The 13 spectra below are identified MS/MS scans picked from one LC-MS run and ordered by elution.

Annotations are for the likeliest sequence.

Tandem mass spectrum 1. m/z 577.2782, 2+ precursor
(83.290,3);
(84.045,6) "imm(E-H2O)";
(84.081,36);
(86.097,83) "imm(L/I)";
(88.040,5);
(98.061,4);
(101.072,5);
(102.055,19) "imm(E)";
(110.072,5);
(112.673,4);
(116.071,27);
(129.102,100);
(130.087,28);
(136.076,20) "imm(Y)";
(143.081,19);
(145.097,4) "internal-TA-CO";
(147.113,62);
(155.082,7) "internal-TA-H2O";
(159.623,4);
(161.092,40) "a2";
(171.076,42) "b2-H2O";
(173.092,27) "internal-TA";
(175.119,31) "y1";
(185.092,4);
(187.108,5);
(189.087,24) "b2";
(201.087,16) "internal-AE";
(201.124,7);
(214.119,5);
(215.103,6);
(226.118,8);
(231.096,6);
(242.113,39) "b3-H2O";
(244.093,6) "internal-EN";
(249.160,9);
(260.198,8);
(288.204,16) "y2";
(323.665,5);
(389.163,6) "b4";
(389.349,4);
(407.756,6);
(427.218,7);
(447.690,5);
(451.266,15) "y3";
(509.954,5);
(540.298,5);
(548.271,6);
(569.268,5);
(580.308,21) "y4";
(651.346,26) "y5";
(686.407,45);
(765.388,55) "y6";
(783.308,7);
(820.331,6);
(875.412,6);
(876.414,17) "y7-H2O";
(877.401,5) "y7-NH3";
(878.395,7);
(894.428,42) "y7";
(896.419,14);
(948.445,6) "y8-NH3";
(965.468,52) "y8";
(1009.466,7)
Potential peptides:
1) STAENAEYLR | 0.99
Modifications: none
Matched intensity: 55%
Neutral mass: 1152.542 Da
Stretches of unproven order: S1-T2

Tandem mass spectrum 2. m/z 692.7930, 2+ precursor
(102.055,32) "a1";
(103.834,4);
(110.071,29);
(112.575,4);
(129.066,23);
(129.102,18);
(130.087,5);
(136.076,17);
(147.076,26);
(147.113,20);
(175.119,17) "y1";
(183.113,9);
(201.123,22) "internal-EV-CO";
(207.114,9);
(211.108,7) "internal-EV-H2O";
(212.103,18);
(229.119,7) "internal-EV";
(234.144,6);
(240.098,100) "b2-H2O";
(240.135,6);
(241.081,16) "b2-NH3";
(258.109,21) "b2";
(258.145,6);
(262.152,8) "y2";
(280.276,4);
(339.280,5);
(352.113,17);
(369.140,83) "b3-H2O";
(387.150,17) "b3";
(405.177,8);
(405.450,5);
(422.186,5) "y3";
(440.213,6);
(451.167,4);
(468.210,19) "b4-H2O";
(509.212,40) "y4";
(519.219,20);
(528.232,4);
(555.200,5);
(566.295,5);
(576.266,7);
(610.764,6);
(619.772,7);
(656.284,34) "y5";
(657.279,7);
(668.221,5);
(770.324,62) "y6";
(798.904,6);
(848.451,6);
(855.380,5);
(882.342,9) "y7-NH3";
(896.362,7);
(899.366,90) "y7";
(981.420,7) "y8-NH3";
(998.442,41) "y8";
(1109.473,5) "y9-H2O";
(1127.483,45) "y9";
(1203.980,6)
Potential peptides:
1) EQEVENFSC[+57.0215]SR | 0.99
Modifications: carbamidomethylation on C9
Matched intensity: 66%
Neutral mass: 1383.571 Da
Stretches of unproven order: E1-Q2

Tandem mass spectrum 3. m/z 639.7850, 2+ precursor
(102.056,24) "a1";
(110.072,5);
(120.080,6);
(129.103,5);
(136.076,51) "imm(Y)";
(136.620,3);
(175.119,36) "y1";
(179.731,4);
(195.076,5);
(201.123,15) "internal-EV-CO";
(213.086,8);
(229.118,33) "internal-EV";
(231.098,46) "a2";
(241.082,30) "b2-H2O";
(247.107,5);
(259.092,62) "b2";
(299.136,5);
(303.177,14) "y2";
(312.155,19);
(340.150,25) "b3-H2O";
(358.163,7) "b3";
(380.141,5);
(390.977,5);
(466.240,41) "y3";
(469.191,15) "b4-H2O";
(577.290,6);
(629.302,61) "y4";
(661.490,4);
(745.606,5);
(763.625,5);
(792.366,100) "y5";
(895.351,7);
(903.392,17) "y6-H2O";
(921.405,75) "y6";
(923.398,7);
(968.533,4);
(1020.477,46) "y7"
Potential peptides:
1) EEVEYYYQR | 0.99
Modifications: none
Matched intensity: 86%
Neutral mass: 1277.555 Da
Stretches of unproven order: none

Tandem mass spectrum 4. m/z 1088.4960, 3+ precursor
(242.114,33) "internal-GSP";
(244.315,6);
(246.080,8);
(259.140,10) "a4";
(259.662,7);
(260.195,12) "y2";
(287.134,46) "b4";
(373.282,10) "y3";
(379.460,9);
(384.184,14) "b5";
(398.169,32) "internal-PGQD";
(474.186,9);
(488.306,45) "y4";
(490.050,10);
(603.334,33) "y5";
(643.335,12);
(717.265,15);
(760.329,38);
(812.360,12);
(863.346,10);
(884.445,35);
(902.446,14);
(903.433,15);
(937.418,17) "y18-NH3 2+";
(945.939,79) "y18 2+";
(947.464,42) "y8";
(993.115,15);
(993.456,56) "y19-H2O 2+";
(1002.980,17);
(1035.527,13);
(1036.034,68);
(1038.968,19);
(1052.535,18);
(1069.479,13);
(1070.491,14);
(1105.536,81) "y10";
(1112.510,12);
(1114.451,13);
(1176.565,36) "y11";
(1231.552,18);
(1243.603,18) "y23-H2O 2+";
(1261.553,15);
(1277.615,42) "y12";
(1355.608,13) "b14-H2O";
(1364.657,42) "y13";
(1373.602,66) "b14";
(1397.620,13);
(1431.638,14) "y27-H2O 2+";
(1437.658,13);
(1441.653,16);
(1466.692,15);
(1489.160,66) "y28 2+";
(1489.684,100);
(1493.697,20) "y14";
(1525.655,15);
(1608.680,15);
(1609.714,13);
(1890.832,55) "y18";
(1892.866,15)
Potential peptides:
1) AAGSPSSSDQDEKLPGQDESTAGTSEQN[+0.9840]DILK | 0.90
Modifications: deamidation on N28
Matched intensity: 57%
Neutral mass: 3262.466 Da
Stretches of unproven order: A1-S4, S6-L14, P15-D18, G23-T24, S25-Q27, L31-K32

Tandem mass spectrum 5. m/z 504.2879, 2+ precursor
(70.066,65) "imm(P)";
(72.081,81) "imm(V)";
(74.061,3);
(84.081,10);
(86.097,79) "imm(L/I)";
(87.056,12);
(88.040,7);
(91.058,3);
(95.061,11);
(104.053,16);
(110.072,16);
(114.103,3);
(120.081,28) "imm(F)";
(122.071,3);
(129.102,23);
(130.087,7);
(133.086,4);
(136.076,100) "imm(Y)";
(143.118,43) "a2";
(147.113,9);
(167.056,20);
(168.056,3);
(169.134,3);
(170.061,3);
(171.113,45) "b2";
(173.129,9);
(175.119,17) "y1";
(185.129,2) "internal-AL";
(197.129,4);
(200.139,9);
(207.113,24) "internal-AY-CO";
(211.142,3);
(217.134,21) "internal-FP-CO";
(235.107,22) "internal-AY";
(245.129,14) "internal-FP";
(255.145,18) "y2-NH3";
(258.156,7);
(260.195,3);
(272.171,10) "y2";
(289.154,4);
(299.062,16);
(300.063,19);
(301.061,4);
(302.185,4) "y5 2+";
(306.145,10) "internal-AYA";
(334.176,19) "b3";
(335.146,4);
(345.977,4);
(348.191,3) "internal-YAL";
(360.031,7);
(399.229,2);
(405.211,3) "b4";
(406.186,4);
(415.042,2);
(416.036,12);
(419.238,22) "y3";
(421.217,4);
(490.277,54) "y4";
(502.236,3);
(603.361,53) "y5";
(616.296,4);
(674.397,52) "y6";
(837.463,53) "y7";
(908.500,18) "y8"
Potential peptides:
1) VAYALAFPR | 0.99
Modifications: none
Matched intensity: 76%
Neutral mass: 1006.561 Da
Stretches of unproven order: none

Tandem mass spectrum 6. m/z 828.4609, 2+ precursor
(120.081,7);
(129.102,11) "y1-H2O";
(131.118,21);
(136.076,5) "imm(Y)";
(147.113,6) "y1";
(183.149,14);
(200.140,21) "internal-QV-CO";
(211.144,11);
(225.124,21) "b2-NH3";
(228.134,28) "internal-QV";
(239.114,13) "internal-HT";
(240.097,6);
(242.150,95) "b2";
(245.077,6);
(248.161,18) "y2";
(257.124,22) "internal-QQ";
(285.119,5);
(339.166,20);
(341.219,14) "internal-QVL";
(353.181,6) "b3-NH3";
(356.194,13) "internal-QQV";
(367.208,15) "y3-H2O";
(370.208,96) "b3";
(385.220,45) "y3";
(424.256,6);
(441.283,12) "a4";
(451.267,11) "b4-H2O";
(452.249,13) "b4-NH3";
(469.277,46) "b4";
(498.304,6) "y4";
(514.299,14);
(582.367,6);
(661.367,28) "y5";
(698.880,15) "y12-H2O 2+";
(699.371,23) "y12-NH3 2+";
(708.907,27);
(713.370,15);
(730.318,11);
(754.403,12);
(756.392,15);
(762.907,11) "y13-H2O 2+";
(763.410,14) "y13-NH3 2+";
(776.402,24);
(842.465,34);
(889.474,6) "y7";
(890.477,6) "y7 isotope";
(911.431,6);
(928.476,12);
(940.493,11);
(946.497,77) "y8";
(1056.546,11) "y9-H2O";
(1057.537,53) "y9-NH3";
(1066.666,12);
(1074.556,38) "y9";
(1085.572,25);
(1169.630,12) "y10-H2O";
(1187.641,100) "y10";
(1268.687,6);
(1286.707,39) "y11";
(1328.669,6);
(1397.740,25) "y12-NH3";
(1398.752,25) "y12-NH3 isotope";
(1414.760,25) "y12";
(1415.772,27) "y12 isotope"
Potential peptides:
1) IQQVLQGLDYLHTK | 0.99
Modifications: none
Matched intensity: 76%
Neutral mass: 1654.907 Da
Stretches of unproven order: I1-Q2, L8-D9

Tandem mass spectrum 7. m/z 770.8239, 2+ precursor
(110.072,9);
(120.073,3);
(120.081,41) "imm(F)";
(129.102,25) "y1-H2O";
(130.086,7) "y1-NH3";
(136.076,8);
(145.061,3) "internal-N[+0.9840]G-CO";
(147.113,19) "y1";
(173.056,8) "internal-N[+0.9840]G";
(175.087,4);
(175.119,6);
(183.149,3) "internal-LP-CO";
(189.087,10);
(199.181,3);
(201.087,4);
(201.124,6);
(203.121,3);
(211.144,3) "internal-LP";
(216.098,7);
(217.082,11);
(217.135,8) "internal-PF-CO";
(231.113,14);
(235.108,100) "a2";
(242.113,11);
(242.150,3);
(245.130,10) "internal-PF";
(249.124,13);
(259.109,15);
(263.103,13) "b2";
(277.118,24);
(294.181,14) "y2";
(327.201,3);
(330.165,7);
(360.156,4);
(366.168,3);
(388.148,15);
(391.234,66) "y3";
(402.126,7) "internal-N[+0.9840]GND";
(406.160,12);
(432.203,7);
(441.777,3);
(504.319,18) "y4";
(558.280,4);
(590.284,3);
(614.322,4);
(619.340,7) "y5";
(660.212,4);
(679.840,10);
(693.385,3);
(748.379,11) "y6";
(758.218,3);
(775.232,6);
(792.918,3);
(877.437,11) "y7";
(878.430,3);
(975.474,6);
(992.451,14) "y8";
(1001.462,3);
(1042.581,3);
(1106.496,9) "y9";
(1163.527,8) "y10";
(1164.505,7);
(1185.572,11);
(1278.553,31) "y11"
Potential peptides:
1) DFN[+0.9840]GNDEEDLPFK | 0.98
Modifications: deamidation on N3
Matched intensity: 61%
Neutral mass: 1539.633 Da
Stretches of unproven order: D1-F2

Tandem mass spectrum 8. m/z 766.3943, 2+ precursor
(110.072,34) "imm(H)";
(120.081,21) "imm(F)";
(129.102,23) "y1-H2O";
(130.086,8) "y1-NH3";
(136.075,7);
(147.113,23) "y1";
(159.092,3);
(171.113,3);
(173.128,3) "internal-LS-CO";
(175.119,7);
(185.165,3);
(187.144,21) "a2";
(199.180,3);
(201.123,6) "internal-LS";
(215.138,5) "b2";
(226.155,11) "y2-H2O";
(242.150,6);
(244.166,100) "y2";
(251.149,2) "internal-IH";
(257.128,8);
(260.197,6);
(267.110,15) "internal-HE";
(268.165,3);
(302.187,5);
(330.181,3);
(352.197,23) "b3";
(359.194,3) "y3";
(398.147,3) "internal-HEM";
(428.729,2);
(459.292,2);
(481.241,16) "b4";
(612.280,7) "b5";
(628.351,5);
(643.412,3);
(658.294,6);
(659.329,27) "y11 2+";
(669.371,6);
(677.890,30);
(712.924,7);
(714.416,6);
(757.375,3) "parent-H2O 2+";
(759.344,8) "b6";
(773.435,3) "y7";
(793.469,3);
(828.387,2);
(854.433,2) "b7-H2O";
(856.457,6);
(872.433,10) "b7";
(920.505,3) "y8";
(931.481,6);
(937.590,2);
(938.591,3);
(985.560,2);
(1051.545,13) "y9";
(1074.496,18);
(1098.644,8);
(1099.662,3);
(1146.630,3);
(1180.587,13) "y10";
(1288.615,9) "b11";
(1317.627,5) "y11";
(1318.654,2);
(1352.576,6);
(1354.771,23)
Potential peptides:
1) TIHEMFLSTLDPK | 0.99
Modifications: none
Matched intensity: 67%
Neutral mass: 1530.774 Da
Stretches of unproven order: T1-I2, S8-L10

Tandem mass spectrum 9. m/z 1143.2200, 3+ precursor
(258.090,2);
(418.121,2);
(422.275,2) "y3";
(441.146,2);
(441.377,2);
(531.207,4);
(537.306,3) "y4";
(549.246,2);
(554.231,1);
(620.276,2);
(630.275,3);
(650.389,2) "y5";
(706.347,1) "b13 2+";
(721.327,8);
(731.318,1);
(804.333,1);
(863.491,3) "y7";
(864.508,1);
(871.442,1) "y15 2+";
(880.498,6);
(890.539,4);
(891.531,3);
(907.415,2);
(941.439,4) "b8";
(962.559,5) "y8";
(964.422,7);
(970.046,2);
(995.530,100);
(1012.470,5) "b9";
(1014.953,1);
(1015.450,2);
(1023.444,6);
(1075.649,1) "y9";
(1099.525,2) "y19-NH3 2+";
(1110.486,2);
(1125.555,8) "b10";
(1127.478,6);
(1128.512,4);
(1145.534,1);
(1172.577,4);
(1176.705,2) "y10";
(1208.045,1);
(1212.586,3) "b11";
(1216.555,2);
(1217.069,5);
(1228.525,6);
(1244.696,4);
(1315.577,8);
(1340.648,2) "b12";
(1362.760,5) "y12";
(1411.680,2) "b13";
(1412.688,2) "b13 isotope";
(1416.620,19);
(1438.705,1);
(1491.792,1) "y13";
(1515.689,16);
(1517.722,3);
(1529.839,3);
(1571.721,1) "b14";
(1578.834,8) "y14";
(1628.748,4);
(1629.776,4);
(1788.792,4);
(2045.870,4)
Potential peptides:
1) LAMLSHC[+57.0215]QALSQAC[+57.0215]NYSEGETIVNVLDFKK isolated at M+1 | 0.85
2) LAMLSHC[+57.0215]QALSQAC[+57.0215]N[+0.9840]YSEGETIVNVLDFKK | 0.05
The extra dalton could be deamidation or an isotope peak.
Modifications: carbamidomethylation on C7 and carbamidomethylation on C14
Matched intensity: 19%
Neutral mass: 3426.638 Da (M+1 peak)
Stretches of unproven order: L1-Q8, G19-E20, N24-V25, F28-K30

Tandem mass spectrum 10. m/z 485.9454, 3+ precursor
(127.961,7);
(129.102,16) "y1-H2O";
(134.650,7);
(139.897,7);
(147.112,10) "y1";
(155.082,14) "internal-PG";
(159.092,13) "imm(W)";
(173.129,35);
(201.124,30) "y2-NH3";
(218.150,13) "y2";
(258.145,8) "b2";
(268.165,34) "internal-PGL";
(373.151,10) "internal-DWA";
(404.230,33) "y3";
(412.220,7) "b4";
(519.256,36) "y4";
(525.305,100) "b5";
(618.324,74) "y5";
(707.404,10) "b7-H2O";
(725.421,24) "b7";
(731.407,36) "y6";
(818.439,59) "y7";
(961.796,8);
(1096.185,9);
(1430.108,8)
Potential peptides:
1) KEPGLLSLVDWAK | 0.99
Modifications: none
Matched intensity: 87%
Neutral mass: 1454.814 Da
Stretches of unproven order: K1-E2, P3-G4

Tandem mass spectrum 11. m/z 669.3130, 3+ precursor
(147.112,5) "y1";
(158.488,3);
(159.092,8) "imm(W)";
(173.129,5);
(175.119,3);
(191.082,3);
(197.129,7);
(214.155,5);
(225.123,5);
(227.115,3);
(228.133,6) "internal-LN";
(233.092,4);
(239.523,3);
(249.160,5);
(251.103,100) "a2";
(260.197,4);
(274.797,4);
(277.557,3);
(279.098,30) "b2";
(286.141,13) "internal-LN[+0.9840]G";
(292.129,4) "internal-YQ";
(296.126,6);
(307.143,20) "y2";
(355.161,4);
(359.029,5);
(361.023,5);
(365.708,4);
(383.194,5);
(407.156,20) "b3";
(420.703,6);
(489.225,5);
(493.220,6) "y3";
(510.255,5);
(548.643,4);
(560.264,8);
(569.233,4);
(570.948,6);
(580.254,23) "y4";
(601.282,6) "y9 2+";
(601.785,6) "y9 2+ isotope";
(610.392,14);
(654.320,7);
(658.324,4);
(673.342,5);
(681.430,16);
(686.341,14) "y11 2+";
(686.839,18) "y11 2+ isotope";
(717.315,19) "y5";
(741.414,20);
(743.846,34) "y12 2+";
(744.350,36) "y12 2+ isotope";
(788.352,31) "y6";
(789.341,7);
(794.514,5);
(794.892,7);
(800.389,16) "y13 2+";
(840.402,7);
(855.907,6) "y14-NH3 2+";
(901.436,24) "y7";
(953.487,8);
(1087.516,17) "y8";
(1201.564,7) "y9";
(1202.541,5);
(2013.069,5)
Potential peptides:
1) DYQLN[+0.9840]GLNWLAHSWC[+57.0215]K | 0.90
2) DYQLNGLN[+0.9840]WLAHSWC[+57.0215]K | 0.10
Too few site-determining ions to place the modification firmly.
Modifications: deamidation on N5 and carbamidomethylation on C15
Matched intensity: 66%
Neutral mass: 2004.917 Da
Stretches of unproven order: D1-Y2, G6-L7

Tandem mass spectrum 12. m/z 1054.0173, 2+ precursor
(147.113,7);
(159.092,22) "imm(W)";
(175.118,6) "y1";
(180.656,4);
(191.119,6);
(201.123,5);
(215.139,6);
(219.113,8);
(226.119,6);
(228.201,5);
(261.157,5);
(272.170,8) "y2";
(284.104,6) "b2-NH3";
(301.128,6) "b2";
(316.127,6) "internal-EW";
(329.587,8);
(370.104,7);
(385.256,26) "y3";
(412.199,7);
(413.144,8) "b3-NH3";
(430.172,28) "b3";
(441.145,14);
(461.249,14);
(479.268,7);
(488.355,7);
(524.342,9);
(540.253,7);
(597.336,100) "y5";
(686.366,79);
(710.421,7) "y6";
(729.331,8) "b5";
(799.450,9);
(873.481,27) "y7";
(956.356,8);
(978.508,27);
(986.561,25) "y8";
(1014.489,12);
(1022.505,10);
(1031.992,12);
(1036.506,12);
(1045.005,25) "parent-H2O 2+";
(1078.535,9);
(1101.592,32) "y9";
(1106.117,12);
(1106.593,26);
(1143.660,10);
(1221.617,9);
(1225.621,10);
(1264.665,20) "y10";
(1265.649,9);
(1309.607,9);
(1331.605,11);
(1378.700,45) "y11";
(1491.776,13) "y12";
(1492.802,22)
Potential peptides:
1) WNEWLNYDIYIPDLPR | 0.99
Modifications: none
Matched intensity: 49%
Neutral mass: 2106.020 Da
Stretches of unproven order: W1-N2, P12-D13

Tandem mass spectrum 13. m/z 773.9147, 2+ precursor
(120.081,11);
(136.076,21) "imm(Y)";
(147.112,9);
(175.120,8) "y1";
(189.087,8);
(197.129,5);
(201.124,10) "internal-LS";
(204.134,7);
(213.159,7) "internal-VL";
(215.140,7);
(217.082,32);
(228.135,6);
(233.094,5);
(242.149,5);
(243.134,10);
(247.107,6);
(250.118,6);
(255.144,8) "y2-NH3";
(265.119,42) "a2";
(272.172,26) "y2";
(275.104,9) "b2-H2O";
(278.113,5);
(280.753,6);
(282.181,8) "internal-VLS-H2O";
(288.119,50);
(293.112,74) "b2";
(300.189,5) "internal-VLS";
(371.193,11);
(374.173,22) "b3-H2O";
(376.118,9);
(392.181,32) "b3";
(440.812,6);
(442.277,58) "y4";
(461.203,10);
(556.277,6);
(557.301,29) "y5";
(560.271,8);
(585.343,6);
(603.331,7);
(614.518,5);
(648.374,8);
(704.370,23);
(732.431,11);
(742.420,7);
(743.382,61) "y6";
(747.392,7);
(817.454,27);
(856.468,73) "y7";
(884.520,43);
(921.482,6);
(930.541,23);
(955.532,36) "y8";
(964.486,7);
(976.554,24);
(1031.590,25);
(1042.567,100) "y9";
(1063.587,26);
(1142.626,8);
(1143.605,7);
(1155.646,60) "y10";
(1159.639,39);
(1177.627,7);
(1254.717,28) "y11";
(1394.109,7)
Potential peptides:
1) EYVLSVLWDGLPR | 0.99
Modifications: none
Matched intensity: 57%
Neutral mass: 1545.815 Da
Stretches of unproven order: E1-Y2, G10-L11

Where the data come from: This sample is of Homo sapiens origin. Experimental condition: run type: fraction series; strain: Hep3B; material: cells; health: hepatocellular carcinoma; method: Q Exactive, data-dependent LC-MS/MS; fraction: fraction 15. Fragmentation | HCD.